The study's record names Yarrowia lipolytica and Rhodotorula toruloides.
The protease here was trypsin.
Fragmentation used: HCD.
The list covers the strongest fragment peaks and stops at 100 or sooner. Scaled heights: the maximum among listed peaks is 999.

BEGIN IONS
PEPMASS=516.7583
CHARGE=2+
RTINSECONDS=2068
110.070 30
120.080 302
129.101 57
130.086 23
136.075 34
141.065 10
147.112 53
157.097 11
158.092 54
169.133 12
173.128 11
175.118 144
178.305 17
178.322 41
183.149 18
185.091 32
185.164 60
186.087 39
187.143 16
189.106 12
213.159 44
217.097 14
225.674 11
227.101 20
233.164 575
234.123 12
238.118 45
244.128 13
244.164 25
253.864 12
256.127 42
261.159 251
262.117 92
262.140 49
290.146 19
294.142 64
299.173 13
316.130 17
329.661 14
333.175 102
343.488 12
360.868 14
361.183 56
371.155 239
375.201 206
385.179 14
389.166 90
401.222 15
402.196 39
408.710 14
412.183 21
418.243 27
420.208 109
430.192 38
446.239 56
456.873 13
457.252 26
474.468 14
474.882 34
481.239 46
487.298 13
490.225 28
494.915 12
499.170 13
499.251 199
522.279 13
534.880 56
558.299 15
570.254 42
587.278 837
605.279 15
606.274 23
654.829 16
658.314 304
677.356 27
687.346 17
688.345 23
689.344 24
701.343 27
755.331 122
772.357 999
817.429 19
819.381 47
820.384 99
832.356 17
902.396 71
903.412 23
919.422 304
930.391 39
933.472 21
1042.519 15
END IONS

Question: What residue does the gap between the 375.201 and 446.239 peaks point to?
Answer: For a gap of 71.038, the match is alanine (A), with residue mass 71.037.

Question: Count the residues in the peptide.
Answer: It has 9 residues.

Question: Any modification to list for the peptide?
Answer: Negative.

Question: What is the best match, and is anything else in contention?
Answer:
1) IFNAPEADR (confidence 0.99)

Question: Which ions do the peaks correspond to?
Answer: y7 (772.357), y5 (587.278), a2 (233.164), y6 (658.314), y8 (919.422), F immonium (120.080), b2 (261.159), b3 (375.201), y1 (175.118), y7-NH3 (755.331), int(FN) (262.117), y8-NH3 (902.396), y5²⁺ (294.142), y3 (361.183), b4 (446.239), y1-NH3 (158.092), y5-NH3 (570.254), int(NA) (186.087), y4 (490.225), a4 (418.243), int(NAPE) (412.183), int(PE) (227.101), y2 (290.146), y6²⁺ (329.661), int(FN-CO) (234.123)

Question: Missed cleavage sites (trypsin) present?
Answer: None were missed.